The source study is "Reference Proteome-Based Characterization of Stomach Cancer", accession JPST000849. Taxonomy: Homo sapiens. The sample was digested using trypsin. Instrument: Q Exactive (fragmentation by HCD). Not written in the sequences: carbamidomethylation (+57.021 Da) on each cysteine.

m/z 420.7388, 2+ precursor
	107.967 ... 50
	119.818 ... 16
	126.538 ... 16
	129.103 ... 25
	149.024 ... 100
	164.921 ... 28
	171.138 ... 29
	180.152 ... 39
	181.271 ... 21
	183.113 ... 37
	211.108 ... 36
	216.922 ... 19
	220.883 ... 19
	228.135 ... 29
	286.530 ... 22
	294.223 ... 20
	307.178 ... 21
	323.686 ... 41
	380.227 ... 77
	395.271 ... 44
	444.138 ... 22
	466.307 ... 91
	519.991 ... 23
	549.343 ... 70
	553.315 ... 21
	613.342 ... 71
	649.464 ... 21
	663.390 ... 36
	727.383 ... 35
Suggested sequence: LNM(ox)ATLR(+6)
Probability: 99%
PTMs: oxidation on M3 and a heavy SILAC label on R7
Theoretical neutral mass: 839.4631 Da
Share of listed intensity explained: 42%
Backbone bonds with an ion: 5 of 6
Source protein: ATP-dependent RNA helicase A (DHX9, Q08211)
Protein positions: 945-951
Organism: Homo sapiens
Precursor neutral mass: 839.463 Da
Fragment matches:
ion	m/z
y2+	294.223
y3+	395.271
y4+	466.307
y5+	613.342
y5++	307.178
y6+	727.383
b2+	228.135
y5-CH4SO+	549.343
y6-CH4SO+	663.390
b2-NH3+	211.108